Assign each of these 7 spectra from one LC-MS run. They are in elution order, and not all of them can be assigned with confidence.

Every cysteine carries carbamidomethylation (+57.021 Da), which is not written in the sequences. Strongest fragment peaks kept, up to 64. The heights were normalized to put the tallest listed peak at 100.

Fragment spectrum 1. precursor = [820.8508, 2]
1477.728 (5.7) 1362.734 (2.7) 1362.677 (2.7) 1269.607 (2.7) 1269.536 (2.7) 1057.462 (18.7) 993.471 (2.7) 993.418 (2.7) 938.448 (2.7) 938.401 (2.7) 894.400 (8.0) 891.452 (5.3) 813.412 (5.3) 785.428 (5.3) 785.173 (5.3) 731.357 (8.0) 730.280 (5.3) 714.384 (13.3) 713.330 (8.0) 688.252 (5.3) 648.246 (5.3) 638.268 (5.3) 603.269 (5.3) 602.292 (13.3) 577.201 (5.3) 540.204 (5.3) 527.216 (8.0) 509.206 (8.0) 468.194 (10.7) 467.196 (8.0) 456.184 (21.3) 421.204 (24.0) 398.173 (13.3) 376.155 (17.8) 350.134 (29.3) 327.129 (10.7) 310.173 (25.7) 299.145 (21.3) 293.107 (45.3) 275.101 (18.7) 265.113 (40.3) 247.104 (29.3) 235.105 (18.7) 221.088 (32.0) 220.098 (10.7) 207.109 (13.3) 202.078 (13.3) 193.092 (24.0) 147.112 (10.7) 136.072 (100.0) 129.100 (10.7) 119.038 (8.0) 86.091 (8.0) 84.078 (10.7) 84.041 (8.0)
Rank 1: YGEYAYYEYEYK (99%)
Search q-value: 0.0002
Precursor neutral mass: 1639.687 Da
Fragment assignments: {"84.041": "imm E-H2O", "129.100": "y1-H2O", "136.072": "a1", "147.112": "y1", "193.092": "a2", "221.088": "b2", "310.173": "y2", "350.134": "b3", "398.173": "int. YAY", "421.204": "y3-H2O", "527.216": "int. EYAY", "602.292": "y4", "713.330": "y5-H2O", "730.280": "y11-H2O++", "894.400": "y6", "1057.462": "y7"}

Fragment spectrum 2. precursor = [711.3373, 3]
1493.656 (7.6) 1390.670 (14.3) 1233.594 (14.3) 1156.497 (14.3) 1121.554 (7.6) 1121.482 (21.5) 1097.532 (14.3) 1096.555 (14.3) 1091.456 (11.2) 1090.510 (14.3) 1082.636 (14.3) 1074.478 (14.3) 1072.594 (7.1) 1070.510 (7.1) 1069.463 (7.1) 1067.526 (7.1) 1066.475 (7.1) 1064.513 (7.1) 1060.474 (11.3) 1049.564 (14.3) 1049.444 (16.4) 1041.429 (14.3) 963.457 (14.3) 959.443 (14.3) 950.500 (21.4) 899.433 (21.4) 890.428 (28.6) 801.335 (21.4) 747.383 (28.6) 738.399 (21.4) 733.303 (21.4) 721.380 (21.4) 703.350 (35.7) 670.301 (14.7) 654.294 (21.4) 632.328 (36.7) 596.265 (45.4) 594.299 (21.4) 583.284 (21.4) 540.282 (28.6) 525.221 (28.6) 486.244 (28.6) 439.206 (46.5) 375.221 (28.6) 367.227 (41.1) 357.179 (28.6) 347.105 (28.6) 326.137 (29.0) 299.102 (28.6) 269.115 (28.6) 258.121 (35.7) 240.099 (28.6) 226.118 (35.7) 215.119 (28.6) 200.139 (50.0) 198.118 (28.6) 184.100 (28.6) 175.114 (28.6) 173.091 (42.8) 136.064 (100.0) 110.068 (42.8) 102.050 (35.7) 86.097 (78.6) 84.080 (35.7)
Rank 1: NLDDGGVEVLACGEAEQVEK (90%)
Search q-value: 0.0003
Precursor neutral mass: 2130.990 Da
Fragment assignments: {"84.080": "imm K-NH3", "86.097": "imm L/I", "200.139": "a2", "326.137": "b3-NH3", "347.105": "int. CGE", "357.179": "int. EQV", "375.221": "y3", "486.244": "y4-NH3", "525.221": "y9++", "632.328": "y5", "654.294": "b7-NH3", "703.350": "y6", "899.433": "b9", "1049.444": "y9", "1066.475": "b11-NH3", "1233.594": "y11"}

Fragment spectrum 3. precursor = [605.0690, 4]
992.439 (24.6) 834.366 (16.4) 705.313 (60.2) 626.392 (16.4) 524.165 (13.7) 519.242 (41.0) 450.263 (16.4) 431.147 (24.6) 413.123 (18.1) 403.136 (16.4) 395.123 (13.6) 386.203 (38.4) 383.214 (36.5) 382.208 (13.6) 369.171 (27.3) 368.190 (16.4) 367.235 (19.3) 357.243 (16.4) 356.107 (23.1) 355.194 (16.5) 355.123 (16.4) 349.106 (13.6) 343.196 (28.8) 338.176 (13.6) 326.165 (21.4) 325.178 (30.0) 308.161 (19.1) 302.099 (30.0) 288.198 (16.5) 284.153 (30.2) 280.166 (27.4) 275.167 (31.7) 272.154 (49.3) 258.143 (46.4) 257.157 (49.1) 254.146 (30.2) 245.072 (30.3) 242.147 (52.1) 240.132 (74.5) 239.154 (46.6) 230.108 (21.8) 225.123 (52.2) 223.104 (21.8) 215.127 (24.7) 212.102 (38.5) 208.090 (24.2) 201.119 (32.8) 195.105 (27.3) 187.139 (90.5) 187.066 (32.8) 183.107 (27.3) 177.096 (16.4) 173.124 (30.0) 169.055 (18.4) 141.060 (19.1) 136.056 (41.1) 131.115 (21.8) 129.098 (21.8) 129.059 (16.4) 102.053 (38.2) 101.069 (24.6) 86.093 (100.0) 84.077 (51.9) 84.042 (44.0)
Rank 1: LQTLGLTQGTVVTLSAEGEDEQK (45%) / LQTLGLTQGTVVTISAEGEDEQK (45%)
Precursor neutral mass: 2416.247 Da
Fragment assignments (top candidate): {"84.042": "imm E-H2O", "86.093": "a1", "101.069": "imm Q", "102.053": "imm E", "225.123": "b2-NH3", "242.147": "b2", "258.143": "y2-NH3", "275.167": "y2", "302.099": "int. GED", "325.178": "b3-H2O", "326.165": "b3-NH3", "343.196": "b3", "386.203": "y3-H2O", "431.147": "int. EGED", "519.242": "y4", "626.392": "b6", "705.313": "y6", "834.366": "y7", "992.439": "y9"}

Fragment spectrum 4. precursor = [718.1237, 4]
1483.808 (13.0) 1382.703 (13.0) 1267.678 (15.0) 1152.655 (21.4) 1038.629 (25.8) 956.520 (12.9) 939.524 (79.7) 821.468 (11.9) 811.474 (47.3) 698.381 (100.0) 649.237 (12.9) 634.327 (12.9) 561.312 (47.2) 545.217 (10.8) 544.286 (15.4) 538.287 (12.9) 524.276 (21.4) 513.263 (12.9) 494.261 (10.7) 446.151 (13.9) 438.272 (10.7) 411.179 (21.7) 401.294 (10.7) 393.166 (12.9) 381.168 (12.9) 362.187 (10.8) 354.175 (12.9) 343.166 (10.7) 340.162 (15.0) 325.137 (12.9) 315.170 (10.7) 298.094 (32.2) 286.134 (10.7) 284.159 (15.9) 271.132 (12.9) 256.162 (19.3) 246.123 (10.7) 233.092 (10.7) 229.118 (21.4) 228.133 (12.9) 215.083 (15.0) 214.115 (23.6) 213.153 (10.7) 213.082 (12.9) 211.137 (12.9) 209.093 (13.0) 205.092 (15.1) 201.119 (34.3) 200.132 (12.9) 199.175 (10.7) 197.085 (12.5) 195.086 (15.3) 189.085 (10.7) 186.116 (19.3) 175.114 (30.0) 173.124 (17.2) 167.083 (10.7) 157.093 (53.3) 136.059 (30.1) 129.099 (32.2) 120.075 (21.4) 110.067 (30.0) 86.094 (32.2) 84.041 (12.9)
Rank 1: GVVETSLNVGVVTMTDDNVQIHCLIR (99%)
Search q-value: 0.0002
Precursor neutral mass: 2868.466 Da
Fragment assignments: {"86.094": "imm L/I", "129.099": "a2", "157.093": "b2", "175.114": "y1", "189.085": "int. TS", "228.133": "int. LN", "229.118": "int. VE", "256.162": "b3", "298.094": "int. HC", "315.170": "int. SLN", "401.294": "y3", "411.179": "int. IHC", "446.151": "int. TDDN", "524.276": "int. IHCL", "544.286": "y4-NH3", "561.312": "y4", "634.327": "y10++", "698.381": "y5", "811.474": "y6", "939.524": "y7", "956.520": "b10", "1038.629": "y8", "1152.655": "y9", "1267.678": "y10", "1382.703": "y11"}

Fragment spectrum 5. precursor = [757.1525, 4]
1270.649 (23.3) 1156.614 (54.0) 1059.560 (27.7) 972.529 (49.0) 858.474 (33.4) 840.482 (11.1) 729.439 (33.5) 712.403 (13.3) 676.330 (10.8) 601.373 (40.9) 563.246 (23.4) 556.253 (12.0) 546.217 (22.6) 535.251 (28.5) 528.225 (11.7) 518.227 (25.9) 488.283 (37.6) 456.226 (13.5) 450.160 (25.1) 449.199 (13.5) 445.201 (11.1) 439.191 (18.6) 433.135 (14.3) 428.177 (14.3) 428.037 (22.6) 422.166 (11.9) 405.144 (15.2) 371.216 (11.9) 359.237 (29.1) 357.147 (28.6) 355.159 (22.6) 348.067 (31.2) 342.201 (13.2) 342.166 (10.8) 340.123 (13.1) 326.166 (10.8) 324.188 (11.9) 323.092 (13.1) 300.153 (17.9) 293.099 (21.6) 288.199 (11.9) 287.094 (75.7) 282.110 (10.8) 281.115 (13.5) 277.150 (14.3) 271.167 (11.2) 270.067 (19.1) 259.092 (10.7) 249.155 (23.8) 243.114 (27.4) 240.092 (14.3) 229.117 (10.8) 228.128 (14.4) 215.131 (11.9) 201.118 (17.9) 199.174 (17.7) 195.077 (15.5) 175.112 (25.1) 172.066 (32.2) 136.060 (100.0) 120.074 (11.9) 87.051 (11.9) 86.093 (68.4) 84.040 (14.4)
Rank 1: NGDYLILDAVNNQVLINPSNEQIEALR (99%)
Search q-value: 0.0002
Precursor neutral mass: 3024.581 Da
Fragment assignments: {"172.066": "b2", "229.117": "int. LD", "243.114": "int. NQ", "249.155": "int. YL-CO", "270.067": "b3-NH3", "271.167": "y2-NH3", "277.150": "int. YL", "287.094": "b3", "288.199": "y2", "300.153": "int. LDA", "342.201": "y3-NH3", "357.147": "int. NNQ", "359.237": "y3", "422.166": "a4", "428.177": "int. PSNE", "433.135": "b4-NH3", "449.199": "int. GDYL", "450.160": "b4", "456.226": "int. VNNQ", "488.283": "y4", "535.251": "a5", "546.217": "b5-NH3", "563.246": "b5", "601.373": "y5", "676.330": "b6", "712.403": "y6-NH3", "729.439": "y6", "840.482": "y7-H2O", "858.474": "y7", "972.529": "y8", "1059.560": "y9", "1156.614": "y10", "1270.649": "y11"}

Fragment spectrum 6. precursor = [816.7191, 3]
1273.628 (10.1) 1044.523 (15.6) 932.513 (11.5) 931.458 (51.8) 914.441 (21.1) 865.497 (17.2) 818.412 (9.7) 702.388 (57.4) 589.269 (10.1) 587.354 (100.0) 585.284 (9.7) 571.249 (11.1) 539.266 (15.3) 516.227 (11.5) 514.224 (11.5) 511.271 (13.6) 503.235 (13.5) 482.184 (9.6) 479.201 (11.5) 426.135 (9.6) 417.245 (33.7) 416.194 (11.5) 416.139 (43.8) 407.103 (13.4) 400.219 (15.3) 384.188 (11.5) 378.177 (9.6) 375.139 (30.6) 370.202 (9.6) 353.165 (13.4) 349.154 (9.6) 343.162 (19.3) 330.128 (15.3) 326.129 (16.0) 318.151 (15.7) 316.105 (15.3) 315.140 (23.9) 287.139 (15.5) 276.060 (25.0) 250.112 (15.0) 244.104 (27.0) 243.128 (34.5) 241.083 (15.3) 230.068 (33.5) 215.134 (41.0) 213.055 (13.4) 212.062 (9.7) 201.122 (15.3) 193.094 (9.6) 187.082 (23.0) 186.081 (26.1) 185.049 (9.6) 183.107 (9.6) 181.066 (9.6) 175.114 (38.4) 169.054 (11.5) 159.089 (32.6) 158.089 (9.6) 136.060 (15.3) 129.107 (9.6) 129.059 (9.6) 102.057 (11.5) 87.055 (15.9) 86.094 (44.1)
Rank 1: ELAGWMCDVLDNINDDAVIER (90%)
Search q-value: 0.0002
Precursor neutral mass: 2447.135 Da
Fragment assignments: {"86.094": "imm L/I", "87.055": "imm N", "102.057": "a1", "158.089": "y1-NH3", "159.089": "imm W", "175.114": "y1", "215.134": "a2", "243.128": "b2", "244.104": "int. GW", "287.139": "y2-NH3", "315.140": "int. AGW", "343.162": "int. LDN", "375.139": "int. CDV", "400.219": "y3-NH3", "407.103": "int. MCD", "416.139": "int. NDDA", "417.245": "y3", "539.266": "b5-H2O", "587.354": "y5", "702.388": "y6", "914.441": "y8-NH3", "931.458": "y8", "1044.523": "y9", "1273.628": "y11"}

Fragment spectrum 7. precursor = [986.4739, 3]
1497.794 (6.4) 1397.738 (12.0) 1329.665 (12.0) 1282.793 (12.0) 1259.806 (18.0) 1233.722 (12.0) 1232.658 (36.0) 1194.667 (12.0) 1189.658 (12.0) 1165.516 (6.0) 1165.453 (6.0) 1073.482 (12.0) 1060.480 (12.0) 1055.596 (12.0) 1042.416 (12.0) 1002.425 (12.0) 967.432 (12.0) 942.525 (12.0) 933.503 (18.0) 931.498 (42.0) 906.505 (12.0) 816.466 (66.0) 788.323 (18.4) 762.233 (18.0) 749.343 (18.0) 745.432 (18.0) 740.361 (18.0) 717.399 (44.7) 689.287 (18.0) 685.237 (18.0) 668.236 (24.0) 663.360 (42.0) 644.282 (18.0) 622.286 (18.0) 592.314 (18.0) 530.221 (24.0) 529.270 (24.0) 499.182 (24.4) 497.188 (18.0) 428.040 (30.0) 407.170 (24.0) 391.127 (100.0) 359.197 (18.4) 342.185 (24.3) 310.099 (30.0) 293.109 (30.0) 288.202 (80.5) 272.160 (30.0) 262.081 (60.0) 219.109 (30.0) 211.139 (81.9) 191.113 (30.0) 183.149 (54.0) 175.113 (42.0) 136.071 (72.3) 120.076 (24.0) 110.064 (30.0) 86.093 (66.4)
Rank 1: M[Oxidation]NEYMPLYAFANTYSTLDVSLNDLR (85%) / none of these (15%)
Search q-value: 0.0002
Precursor neutral mass: 2956.400 Da
Fragment assignments: {"175.113": "y1", "262.081": "b2", "288.202": "y2", "342.185": "int. MPL", "359.197": "y6++", "391.127": "b3", "592.314": "int. PLYAF", "663.360": "int. PLYAFA", "685.237": "b5", "717.399": "y6", "740.361": "y13-NH3++", "816.466": "y7", "931.498": "y8", "1232.658": "y11"}

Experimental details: The digest was prepared with trypsin.